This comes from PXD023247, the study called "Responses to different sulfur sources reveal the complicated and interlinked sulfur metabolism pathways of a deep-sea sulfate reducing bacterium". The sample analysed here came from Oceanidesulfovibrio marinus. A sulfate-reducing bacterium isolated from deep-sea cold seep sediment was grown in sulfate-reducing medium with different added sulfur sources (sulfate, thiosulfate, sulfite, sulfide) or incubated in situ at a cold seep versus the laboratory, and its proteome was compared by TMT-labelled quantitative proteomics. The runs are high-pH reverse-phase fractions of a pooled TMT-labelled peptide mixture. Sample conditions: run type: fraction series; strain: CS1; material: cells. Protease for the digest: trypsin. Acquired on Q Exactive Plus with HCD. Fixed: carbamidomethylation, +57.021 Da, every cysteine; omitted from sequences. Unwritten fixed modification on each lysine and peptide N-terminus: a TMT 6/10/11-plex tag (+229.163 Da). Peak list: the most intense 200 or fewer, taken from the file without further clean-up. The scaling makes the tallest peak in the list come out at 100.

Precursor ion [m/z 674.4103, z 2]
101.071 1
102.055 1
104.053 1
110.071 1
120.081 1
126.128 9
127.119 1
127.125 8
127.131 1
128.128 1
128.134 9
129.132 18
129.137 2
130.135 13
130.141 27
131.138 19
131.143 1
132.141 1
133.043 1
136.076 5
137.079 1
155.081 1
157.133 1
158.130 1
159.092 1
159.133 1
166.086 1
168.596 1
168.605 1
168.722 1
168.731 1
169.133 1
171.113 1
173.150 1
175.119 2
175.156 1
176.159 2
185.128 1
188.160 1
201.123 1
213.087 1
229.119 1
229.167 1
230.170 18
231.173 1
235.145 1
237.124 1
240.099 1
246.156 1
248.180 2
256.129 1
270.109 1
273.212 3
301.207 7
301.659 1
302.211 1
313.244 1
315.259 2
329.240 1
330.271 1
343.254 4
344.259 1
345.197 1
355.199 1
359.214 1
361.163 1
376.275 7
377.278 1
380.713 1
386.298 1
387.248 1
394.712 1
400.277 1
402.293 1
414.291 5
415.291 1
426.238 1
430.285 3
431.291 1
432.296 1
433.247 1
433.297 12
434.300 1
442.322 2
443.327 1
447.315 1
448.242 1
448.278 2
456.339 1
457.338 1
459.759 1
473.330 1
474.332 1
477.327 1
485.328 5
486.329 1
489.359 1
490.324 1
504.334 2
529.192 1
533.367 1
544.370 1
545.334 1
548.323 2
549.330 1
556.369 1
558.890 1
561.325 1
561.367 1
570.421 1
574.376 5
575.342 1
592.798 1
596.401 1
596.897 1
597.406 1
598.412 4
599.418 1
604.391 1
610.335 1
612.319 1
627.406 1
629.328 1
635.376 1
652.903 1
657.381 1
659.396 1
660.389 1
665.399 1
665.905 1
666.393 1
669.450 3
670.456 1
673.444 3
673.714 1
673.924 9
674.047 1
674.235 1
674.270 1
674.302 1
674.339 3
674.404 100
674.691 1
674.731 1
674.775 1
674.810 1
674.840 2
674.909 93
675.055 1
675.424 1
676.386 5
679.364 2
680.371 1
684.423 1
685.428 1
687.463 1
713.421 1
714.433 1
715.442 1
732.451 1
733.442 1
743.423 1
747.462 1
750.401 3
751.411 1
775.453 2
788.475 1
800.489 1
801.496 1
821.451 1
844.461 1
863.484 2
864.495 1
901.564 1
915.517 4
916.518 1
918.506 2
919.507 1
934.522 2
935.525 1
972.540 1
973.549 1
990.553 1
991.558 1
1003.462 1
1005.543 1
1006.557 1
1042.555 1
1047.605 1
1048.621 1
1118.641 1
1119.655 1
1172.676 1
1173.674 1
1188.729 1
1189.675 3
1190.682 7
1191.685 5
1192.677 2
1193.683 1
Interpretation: ALALAMDGK [almost certain, 99%]
Calculated mass: 1346.7998 Da
Error: +4.7 ppm
Backbone bonds with an ion: 8 of 8
Protein match: Xanthine dehydrogenase family protein subunit M (DQK91_14280, A0A6P1ZIL5)
Protein's organism: Oceanidesulfovibrio marinus
Measured neutral mass: 1346.806 Da
Explained peaks: 376.275 [y(1)]; 433.297 [y(2)]; 548.323 [y(3)]; 679.364 [y(4)]; 750.401 [y(5)]; 863.484 [y(6)]; 934.522 [y(7)]; 1047.605 [y(8)]; 301.207 [b(1)]; 414.291 [b(2)]; 485.328 [b(3)]; 598.412 [b(4)]; 669.450 [b(5)]; 800.489 [b(6)]; 915.517 [b(7)]; 972.540 [b(8)]; 273.212 [a(1)]; 386.298 [a(2)]; 570.421 [a(4)]; 665.399 [p-H2O 2+]; 674.404 [p 2+]; 104.053 [M immonium]; 230.170 [cleaved tag]; 126.128 [tag reporter]; 127.119 [tag reporter]; 127.125 [tag reporter]; 127.131 [tag reporter]; 128.128 [tag reporter]; 128.134 [tag reporter]; 129.132 [tag reporter]; 129.137 [tag reporter]; 130.135 [tag reporter]; 130.141 [tag reporter]; 131.138 [tag reporter]; 131.143 [tag reporter]; 132.141 [tag reporter 13C]; 231.173 [cleaved tag 13C]; 302.211 [b(1) 13C]; 377.278 [y(1) 13C]; 415.291 [b(2) 13C]; 434.300 [y(2) 13C]; 486.329 [b(3) 13C]; 549.330 [y(3) 13C]; 599.418 [b(4) 13C]; 665.905 [p-H2O 2+ 13C]; 670.456 [b(5) 13C]; 680.371 [y(4) 13C]; 751.411 [y(5) 13C]; 801.496 [b(6) 13C]; 864.495 [y(6) 13C]; 916.518 [b(7) 13C]; 935.525 [y(7) 13C]; 973.549 [b(8) 13C]